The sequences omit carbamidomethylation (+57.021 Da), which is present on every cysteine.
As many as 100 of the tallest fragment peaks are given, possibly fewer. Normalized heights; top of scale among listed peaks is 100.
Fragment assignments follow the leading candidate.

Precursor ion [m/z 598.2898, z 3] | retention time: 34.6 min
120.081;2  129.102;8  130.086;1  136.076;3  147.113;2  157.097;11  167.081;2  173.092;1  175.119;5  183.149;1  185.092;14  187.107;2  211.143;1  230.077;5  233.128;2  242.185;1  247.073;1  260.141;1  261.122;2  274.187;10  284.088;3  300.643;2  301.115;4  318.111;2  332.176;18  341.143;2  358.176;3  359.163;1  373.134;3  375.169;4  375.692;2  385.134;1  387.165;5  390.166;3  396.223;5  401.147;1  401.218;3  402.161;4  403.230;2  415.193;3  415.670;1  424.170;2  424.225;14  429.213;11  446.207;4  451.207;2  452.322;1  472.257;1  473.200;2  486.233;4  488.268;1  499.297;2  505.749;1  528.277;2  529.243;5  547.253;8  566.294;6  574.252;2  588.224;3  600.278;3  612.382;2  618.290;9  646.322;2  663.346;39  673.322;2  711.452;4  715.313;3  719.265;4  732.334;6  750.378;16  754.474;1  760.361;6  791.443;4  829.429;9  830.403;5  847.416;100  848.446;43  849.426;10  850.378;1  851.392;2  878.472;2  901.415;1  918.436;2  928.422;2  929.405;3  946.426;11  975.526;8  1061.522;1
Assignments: 136.076 is Imm-Y; 157.097 is internal PS-CO; 167.081 is internal PS-H2O; 173.092 is internal AT; 175.119 is y1; 185.092 is internal PS; 230.077 is internal ND; 233.128 is internal PY-CO; 247.073 is internal MD; 260.141 is b2; 261.122 is internal PY; 274.187 is y2; 300.643 is b6-H2O²⁺; 301.115 is internal AND; 318.111 is internal MDA; 332.176 is y5²⁺; 375.169 is b3; 375.692 is y6²⁺; 390.166 is internal PYE; 402.161 is internal TAND; 403.230 is y3; 415.670 is b8-NH3²⁺; 446.207 is b4; 529.243 is b5-H2O; 547.253 is b5; 566.294 is y4; 574.252 is internal PSPYE; 600.278 is b6-H2O; 618.290 is b6; 646.322 is y5-NH3; 663.346 is y5; 673.322 is internal PSPYEV; 715.313 is b7-NH3; 732.334 is b7; 750.378 is y6; 830.403 is y7-NH3; 918.436 is a9; 928.422 is b9-H2O; 929.405 is b9-NH3; 946.426 is b9; 1061.522 is y9
Sequence: KMDATANDVPSPYEVR
Confidence: 0.99
Theoretical neutral mass: 1791.8461 Da | Error: +0.8 ppm | Matched intensity: 44% | From protein: Protein disulfide-isomerase A3 (PDIA3, P30101) | Residues: 433-448 | Neutral mass: 1791.848 Da | Order not fixed by the main ion series: K1-M2, D8-V9

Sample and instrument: Origin (species): Homo sapiens. Fragment ions were generated by HCD.